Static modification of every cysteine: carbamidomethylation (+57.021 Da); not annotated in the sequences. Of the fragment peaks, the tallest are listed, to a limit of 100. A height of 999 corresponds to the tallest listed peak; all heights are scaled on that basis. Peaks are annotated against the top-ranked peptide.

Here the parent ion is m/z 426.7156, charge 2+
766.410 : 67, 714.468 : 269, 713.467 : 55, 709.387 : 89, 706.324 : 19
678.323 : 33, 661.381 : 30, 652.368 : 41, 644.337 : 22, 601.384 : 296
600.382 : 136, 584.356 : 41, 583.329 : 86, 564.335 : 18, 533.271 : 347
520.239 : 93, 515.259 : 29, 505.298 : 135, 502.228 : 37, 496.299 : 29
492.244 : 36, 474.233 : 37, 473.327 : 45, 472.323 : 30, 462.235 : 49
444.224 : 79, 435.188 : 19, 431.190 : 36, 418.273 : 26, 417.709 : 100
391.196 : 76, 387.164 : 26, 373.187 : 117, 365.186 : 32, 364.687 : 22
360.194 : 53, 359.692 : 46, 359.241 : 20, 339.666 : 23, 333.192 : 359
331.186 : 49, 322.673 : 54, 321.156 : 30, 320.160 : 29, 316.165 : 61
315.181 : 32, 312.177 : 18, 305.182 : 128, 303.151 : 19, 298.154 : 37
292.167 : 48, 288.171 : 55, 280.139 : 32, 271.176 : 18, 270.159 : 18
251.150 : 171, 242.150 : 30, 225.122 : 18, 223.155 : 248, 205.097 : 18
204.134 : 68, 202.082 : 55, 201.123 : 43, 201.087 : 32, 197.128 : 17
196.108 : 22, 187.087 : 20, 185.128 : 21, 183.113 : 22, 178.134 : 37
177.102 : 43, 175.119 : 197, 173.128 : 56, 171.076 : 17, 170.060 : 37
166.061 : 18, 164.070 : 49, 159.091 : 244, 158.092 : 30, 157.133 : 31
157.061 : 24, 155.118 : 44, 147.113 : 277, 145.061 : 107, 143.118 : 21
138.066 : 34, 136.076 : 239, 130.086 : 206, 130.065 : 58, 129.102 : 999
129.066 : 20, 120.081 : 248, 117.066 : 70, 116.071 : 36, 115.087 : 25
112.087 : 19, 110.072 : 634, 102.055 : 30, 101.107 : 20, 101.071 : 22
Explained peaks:
ion	m/z
y1	175.119
y3	391.196
y4	520.239
b3	333.192
b4	462.235
b6	678.323
y1-NH3	158.092
y3-H2O	373.187
y4-H2O	502.228
y6-H2O	706.324
b3-H2O	315.181
b3-NH3	316.165
b4-H2O	444.224
a1	101.107
p-H2O^2+	417.709
E immonium	102.055
R-NH3 immonium	112.087
F immonium	120.081
Possible identities:
1. KGFEDTR (confidence 30%)
2. another sequence or form (confidence 70%)
Neutral mass: 851.417 Da
Likely co-fragmented peptide: SGGFSITGK [z=2] - b2 145.061, y1 147.113, b3 202.082, y2 204.134, y3 305.182, y5 505.298, y6 652.368, y7 709.387, y8 766.410

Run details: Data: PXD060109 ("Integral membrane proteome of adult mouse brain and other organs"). Organism: Mus musculus. Conditions of this sample: genotype: wild type; material: forebrain; extract: integral membrane fraction (carbonate-extracted); time: adult. Peptides were produced with trypsin as the protease.